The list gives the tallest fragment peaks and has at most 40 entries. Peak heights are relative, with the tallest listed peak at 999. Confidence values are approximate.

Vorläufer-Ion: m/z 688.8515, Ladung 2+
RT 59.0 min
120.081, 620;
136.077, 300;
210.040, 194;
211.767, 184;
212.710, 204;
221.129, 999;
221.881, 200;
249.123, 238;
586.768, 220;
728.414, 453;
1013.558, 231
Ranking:
- TFDGDIGFVHLR, probability 85%
Mods: none
Chemical formula: C63H93N17O18
Monoisotopic mass: 1375.6884 Da
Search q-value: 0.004
Measured neutral mass: 1375.688 Da
Termini: one end was not made by the enzyme
Residues whose order the peaks leave open: T1-F2, G4-I6, G7-R12
Identified fragments: F immonium = 120.081, a2 = 221.129, b2 = 249.123, y6 = 728.414, y9 = 1013.558

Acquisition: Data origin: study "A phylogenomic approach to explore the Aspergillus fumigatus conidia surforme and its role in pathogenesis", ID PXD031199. The digesting enzyme was trypsin. Data were collected on Q Exactive HF.